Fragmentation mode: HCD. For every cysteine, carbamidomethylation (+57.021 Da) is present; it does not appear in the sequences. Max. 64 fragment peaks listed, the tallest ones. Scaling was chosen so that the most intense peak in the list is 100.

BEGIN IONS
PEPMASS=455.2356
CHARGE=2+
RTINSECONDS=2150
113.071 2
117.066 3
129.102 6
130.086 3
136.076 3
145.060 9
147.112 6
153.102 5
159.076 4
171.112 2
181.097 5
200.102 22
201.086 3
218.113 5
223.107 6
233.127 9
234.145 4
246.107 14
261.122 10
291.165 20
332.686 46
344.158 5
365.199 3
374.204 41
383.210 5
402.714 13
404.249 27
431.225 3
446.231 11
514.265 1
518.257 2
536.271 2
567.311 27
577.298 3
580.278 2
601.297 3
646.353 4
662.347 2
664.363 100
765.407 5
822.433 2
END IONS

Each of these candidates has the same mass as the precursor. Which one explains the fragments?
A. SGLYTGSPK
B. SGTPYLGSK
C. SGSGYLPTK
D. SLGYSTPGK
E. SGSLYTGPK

Option B.

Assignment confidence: confident
Peaks accounted for: 117.07 a2, 129.10 y1-H2O, 130.09 y1-NH3, 136.08 imm(Y), 145.06 b2, 147.11 y1, 159.08 int(GT), 171.11 int(LG), 218.11 a3, 233.13 int(PY-CO), 234.15 y2, 246.11 b3, 261.12 int(PY), 291.17 y3, 332.69 y6++, 374.20 y7-H2O++, 383.21 y7++, 402.71 y8-H2O++, 404.25 y4, 431.23 int(PYLG), 446.23 prec-H2O++, 518.26 int(PYLGS), 567.31 y5, 601.30 b6-H2O, 646.35 y6-H2O, 664.36 y6, 765.41 y7, 822.43 y8